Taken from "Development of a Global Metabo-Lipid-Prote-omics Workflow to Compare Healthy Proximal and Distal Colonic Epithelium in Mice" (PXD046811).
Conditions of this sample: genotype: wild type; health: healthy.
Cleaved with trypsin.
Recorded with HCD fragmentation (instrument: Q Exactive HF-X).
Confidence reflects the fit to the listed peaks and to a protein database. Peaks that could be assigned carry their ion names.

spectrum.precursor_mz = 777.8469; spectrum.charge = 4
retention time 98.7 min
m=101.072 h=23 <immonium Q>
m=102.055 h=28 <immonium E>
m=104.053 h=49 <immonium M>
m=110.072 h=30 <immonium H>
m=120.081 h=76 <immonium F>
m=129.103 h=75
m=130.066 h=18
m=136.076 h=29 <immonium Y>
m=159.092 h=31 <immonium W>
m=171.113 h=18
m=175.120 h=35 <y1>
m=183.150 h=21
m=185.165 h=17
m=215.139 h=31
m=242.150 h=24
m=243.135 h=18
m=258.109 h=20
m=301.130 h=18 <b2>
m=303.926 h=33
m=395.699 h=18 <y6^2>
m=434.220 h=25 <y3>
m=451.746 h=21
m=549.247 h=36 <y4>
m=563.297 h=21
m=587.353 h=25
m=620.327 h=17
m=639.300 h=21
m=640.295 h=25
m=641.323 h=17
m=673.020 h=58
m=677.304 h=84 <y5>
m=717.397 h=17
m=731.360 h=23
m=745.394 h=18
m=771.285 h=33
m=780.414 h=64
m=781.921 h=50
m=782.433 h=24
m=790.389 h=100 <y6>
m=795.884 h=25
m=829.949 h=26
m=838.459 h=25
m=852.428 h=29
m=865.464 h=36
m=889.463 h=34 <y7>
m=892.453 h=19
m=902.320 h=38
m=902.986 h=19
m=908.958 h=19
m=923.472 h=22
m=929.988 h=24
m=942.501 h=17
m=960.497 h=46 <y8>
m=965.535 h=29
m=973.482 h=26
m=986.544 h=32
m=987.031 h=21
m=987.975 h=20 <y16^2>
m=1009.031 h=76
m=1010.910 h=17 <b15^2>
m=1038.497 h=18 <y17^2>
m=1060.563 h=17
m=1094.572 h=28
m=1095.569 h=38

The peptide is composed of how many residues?
Residue count: 24.

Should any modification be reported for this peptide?
Yes. To report: carbamidomethylation on C5 and carbamidomethylation on C22.

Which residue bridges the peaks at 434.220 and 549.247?
For a gap of 115.027, the match is aspartate (D), with residue mass 115.027.

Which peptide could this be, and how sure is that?
- HYYFC[Carbamidomethyl]MMTEAEQDKWQAVLQDC[Carbamidomethyl]VR - almost certain, 99%